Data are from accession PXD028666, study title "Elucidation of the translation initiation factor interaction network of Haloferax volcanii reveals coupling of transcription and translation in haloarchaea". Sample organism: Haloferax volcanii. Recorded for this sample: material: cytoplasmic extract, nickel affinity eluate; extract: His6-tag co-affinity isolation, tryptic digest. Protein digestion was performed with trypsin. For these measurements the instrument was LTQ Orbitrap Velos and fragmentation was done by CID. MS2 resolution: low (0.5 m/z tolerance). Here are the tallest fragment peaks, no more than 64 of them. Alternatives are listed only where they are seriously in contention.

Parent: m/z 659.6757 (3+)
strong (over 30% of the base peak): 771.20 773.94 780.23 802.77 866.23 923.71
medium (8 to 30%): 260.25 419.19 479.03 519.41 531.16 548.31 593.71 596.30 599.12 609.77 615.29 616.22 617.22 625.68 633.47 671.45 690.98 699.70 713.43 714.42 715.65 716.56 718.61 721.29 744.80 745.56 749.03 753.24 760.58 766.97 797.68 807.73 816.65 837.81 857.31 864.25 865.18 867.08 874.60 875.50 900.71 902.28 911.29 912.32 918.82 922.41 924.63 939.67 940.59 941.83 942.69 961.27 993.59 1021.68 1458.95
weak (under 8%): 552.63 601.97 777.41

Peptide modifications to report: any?
None to report.

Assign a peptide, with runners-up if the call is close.
RFDEIVNFPKPDRGMR
Match confidence: very strong, 99%

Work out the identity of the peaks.
mz,ion
260.25,y4++
419.19,b3
479.03,y8++
519.41,y4
548.31,b4
609.77,y10++
713.43,y6-H2O
714.42,y6-NH3
715.65,y12++
760.58,b6
771.20,y13-H2O++
780.23,y13++
837.81,y14++
874.60,b7
875.50,b7 isotope
902.28,b15++ or y15-H2O++
911.29,y15++
1021.68,b8
1458.95,b12

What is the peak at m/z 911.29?
m/z: 911.29 | Ion: y15++ | Description: the last 15 residues (FDEIVNFPKPDRGMR), charge 2+